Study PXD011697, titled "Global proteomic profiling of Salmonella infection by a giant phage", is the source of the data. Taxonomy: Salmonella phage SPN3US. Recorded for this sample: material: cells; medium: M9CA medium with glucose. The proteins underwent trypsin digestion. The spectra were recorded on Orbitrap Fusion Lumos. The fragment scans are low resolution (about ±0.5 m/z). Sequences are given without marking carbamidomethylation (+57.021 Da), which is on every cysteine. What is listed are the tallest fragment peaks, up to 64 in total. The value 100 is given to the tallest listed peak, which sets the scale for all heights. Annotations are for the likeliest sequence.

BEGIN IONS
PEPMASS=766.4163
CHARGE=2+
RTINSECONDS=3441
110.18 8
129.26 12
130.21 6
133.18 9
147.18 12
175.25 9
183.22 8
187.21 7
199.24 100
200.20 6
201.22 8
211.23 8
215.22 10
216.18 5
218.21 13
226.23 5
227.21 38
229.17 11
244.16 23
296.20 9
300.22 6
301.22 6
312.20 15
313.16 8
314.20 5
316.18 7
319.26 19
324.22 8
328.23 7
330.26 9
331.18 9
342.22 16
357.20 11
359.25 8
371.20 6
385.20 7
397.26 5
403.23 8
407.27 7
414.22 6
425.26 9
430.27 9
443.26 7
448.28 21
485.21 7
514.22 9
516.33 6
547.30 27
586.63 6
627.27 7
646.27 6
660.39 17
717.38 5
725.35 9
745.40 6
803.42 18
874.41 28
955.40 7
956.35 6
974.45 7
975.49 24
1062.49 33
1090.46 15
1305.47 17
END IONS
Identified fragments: 147.18 y1, 199.24 a2, 201.22 y2-NH3, 218.21 y2, 227.21 b2, 301.22 y3-H2O, 319.26 y3, 324.22 b3-H2O, 342.22 b3, 430.27 y4-H2O, 448.28 y4, 547.30 y5, 660.39 y6, 803.42 y7, 874.41 y8, 975.49 y9, 1062.49 y10
Match: LIDQSTAE[Methyl]IVETAK
P(correct): 90%
Chemical formula: C66H114N16O25 | Calculated monoisotopic mass: 1530.8141 Da | Precursor mass error: +2.6 ppm | Explained intensity: 51% | Backbone bonds with an ion: 12 of 13 | Measured neutral mass: 1530.818 Da